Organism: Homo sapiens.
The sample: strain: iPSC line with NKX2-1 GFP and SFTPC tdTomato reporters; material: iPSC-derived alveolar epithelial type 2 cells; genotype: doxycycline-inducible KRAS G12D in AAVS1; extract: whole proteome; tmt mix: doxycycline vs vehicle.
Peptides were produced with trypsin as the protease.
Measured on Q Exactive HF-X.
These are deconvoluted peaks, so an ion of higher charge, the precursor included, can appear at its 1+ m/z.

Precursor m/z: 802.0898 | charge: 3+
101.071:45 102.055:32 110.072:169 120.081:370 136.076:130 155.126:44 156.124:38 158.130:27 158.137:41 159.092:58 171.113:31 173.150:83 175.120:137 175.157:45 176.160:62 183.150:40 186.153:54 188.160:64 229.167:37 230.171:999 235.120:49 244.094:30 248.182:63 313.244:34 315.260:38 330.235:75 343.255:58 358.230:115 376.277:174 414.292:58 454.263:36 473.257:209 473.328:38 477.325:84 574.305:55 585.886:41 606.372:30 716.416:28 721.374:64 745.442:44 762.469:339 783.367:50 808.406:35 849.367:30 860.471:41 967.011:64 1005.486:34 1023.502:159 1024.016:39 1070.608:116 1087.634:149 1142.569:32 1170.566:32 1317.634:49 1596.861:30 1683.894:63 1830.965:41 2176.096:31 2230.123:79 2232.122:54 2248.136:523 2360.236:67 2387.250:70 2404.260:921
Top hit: [TMT6plex]-QDTFSGTGFFPLDRETK[TMT6plex] [99%]
Modifications: a TMT 6/10/11-plex tag on the N-terminus and a TMT 6/10/11-plex tag on K17; Formula: C103[13C]8H168N24[15N]2O33; Precursor mass error: -0.0 ppm; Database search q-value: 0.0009; From protein: Ubiquitin carboxyl-terminal hydrolase 15 (USP15, Q9Y4E8); Position in protein: 933-949; Protein's organism: Homo sapiens; Order taken from the database: G6-G8, P11-D13
Marked peaks: tag ion at 230.171; parent at 2404.260; immonium F at 120.081; y4 at 762.469; b2 at 473.257; y1 at 376.277; b8 at 1023.502; y7 at 1087.634; y7-NH3 at 1070.608; b1 at 358.230; y2 at 477.325; a1 at 330.235; b4 at 721.374; y13 at 1683.894; b3 at 574.305; b10 at 1317.634; immonium Q at 101.071; y4-NH3 at 745.442; y14 at 1830.965; y5-NH3 at 860.471; y16++ at 1024.016; b5 at 808.406; b8-H2O at 1005.486; immonium E at 102.055; b9 at 1170.566; a9 at 1142.569; y12 at 1596.861; y3 at 606.372